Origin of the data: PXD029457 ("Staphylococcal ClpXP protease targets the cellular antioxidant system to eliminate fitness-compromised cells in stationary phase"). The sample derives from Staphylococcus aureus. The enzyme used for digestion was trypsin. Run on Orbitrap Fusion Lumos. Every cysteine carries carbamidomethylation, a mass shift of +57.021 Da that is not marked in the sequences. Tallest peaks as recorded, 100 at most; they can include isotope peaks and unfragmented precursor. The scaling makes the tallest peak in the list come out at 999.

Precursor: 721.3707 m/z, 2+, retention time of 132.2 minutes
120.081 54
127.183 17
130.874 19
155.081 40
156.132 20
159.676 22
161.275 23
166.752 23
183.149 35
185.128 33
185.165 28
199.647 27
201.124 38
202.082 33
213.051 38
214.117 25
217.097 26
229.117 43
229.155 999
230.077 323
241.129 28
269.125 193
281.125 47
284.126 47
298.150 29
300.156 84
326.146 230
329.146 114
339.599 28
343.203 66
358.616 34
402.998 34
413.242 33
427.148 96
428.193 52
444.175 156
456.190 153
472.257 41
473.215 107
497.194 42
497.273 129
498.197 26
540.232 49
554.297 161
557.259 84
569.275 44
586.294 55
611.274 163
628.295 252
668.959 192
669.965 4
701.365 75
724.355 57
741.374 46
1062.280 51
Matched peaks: 229.155 = y(2), 343.203 = y(3), 497.273 = y(5), 554.297 = y(6), 701.365 = y(7), 230.077 = b(2), 329.146 = b(3), 444.175 = b(4), 557.259 = b(5), 628.295 = b(6), 741.374 = b(7), 213.051 = b(2)-NH3, 427.148 = b(4)-NH3, 540.232 = b(5)-NH3, 611.274 = b(6)-NH3, 724.355 = b(7)-NH3, 202.082 = a(2), 155.081 = internal-GP, 185.128 = internal-LA, 201.124 = internal-DL-CO, 229.117 = internal-DL, 269.125 = internal-PGN, 300.156 = internal-DLA, 326.146 = internal-GPGN, 413.242 = internal-DLAI, 120.081 = Imm-F
Leading candidate: DNVDLAIFGPGNPL - 98%
Modified residues: none
Chemical formula: C65H100N16O21
Matched intensity: 74%
Bond coverage: 10 of 13
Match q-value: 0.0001
Observed mass: 1440.727 Da
Cleavage: one end was not made by the enzyme
Residues whose order the peaks leave open: D1-N2, P10-G11, P13-L14